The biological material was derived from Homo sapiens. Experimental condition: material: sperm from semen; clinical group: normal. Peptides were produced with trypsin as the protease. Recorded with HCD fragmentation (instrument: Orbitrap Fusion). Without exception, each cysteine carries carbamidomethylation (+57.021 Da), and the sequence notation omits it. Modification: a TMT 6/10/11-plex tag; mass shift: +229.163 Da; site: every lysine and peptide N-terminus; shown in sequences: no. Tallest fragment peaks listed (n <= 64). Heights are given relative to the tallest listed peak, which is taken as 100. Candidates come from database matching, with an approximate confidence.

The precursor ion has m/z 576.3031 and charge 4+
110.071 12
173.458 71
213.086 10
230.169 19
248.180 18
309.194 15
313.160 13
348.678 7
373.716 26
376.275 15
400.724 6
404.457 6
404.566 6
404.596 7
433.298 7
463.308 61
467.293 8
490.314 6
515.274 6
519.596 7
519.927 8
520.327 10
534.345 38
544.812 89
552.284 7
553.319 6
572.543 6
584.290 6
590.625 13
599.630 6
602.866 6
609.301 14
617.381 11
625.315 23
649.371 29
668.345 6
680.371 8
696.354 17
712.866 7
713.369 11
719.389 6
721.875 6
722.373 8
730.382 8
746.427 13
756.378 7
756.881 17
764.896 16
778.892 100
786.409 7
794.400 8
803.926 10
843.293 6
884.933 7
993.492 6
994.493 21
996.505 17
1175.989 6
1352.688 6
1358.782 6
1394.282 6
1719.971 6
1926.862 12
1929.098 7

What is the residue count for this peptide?
17 residues long.

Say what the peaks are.
- 110.071: imm. H
- 213.086: internal PN[Deamidated]
- 230.169: intact tag
- 313.160: b3++
- 348.678: b4++
- 373.716: y5++
- 376.275: y1+
- 463.308: y2+
- 519.596: b12+++
- 519.927: b12+++ M+1
- 534.345: y3+
- 625.315: b3+
- 649.371: y4+
- 696.354: b4+
- 712.866: b11-H2O++
- 713.369: b11-H2O++ M+1
- 721.875: b11++
- 722.373: b11++ M+1
- 746.427: y5+
- 778.892: b12++
- 803.926: y13++
- 884.933: b14++

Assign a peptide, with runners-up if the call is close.
- HEEAPGHRPTTNPN[Deamidated]ASK [0.99]

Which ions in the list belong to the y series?
y1, y2, y3, y4, y5 and y13.

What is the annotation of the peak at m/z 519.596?
m/z 519.596 is assigned as b12+++, that is, the first 12 residues (HEEAPGHRPTTN), charge 3+.